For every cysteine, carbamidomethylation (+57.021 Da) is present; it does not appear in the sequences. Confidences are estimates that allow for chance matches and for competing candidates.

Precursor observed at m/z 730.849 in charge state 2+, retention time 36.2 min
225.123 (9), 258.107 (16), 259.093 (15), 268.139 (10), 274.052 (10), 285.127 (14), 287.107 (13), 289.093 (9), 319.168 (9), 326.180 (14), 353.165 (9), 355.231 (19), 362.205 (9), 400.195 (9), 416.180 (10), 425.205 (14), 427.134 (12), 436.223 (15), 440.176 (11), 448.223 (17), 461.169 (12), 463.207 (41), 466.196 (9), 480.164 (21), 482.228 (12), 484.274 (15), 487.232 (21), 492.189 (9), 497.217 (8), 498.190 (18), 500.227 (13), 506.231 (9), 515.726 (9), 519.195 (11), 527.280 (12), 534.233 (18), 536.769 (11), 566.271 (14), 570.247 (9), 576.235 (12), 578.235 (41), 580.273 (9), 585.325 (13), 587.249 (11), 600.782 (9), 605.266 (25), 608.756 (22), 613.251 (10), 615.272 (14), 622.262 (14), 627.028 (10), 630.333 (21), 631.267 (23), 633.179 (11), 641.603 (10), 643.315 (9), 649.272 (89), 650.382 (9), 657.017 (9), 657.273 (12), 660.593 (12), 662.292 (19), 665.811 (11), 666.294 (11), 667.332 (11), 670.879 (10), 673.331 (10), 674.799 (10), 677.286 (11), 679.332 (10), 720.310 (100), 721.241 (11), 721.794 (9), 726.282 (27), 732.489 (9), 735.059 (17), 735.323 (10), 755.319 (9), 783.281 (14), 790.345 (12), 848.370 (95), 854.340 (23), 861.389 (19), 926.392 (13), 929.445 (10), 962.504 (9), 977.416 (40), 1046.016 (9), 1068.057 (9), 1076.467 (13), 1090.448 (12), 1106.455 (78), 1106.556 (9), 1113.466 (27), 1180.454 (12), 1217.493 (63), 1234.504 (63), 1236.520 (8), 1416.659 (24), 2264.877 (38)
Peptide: ILQEEQAADCQR
Est. probability: 99%
Modified residues: only the fixed ones
Molecular formula: C58H97N19O23S
Bond coverage: 8 of 11
From protein: Nucleus export protein brr6 (brr6, Q9UT30)
Residues: 159-170
Protein's organism: Schizosaccharomyces pombe
Precursor neutral mass: 1459.683 Da
Order taken from the database: C10-R12
Peak labels: [(258.11, "int. AAD"), (355.23, "b3"), (416.18, "y7-NH3²⁺"), (463.21, "y3"), (484.27, "b4"), (578.24, "y4"), (608.76, "y10-H2O²⁺"), (631.27, "y5-H2O"), (649.27, "y5"), (720.31, "y6"), (848.37, "y7"), (977.42, "y8"), (1106.46, "y9"), (1217.49, "y10-NH3"), (1234.50, "y10")]

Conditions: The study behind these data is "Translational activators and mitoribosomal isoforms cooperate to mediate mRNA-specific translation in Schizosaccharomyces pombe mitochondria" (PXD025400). The sample comes from Schizosaccharomyces pombe 927. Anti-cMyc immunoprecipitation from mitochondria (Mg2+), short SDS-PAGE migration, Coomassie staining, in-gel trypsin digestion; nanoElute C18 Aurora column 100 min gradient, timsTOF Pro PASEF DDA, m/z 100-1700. Experimental condition: material: mitochondria; extract: anti-cMyc immunoprecipitate. The digesting enzyme was trypsin. The instrument in this experiment was timsTOF Pro.